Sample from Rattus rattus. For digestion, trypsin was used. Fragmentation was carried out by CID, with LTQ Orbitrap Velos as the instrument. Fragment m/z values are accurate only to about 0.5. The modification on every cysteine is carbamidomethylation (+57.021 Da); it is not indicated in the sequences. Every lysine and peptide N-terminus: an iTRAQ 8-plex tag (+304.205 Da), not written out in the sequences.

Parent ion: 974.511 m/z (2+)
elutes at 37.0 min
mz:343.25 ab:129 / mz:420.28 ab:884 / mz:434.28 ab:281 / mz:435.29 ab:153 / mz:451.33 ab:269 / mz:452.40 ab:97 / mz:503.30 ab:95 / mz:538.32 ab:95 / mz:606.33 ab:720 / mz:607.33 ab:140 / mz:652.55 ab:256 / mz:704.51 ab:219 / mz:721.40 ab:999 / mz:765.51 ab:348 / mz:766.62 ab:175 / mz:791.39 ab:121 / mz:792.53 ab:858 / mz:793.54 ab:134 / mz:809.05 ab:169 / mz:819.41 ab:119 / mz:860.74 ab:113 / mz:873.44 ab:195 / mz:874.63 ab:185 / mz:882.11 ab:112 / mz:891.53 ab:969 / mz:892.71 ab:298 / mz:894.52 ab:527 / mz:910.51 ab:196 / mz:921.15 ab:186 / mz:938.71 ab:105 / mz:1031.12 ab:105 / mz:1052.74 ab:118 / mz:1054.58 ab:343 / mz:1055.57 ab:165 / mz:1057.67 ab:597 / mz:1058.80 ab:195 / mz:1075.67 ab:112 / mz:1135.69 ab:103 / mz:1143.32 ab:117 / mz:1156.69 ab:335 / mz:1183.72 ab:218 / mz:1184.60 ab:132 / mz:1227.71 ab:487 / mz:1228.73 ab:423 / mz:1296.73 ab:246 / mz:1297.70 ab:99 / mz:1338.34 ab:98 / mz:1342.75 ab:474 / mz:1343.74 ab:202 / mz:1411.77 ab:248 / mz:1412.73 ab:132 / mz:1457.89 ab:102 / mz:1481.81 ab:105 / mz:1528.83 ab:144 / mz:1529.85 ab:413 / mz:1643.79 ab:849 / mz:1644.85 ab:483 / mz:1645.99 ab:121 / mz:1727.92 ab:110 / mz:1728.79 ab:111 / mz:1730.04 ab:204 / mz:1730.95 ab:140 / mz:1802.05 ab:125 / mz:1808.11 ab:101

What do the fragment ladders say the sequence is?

At charge 2+, a precursor m/z of 974.511 gives a neutral mass of 1947.007 Da.

From a start of water plus a proton (19.018), the y ions read from the C-terminal end:
y1 451.33: +432.31 = K(+304.21)
y2 538.32: +86.99 = S
y3 652.55: +114.23 = N
y4 765.51: +112.96 = L/I
y5 894.52: +129.01 = E
y6 1057.67: +163.15 = Y
y7 1156.69: +99.02 = V
y8 1227.71: +71.02 = A
y9 1342.75: +115.04 = D
y10 1457.89: +115.14 = D
y11 1528.83: +70.94 = A
From the last y ion to the intact peptide (MH+): 419.18 = D with the terminal +304.21

Here is the b series, read from the N-terminus and starting from a proton (1.007):
b1 420.28: +419.27 = D with the terminal +304.21
b(n) 606.33: +186.05 = a gap that fits W, or A + D, or E + G, or S + V (order open)
b(n) 721.40: +115.07 = D
b(n) 792.53: +71.13 = A
b(n) 891.53: +99.00 = V
b(n) 1054.58: +163.05 = Y
b(n) 1183.72: +129.14 = E
b(n) 1296.73: +113.01 = L/I
Gap from the last b ion to MH+ - H2O: 633.27 = a gap of unknown composition

The match is DADDAVYELNSK (calculated mass 1947.005 Da). The masses do not tell L from I, so that choice is not read from the ladders.

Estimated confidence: 99%
What each peak is: y1 at 451.33, y2 at 538.32, y3 at 652.55, y4 at 765.51, y5 at 894.52, y6 at 1057.67, y7 at 1156.69, y8 at 1227.71, y9 at 1342.75, y10 at 1457.89, y11 at 1528.83, b1 at 420.28, b3 at 606.33, b4 at 721.40, b5 at 792.53, b6 at 891.53, b7 at 1054.58, b8 at 1183.72, b9 at 1296.73, y1-NH3 at 434.28, b6-H2O at 873.44, y1 M+1 at 452.40, b3 M+1 at 607.33, y4 M+1 at 766.62, b5 M+1 at 793.54, b6 M+1 at 892.71, b7 M+1 at 1055.57, y6 M+1 at 1058.80, b8 M+1 at 1184.60, y8 M+1 at 1228.73, b9 M+1 at 1297.70, y9 M+1 at 1343.74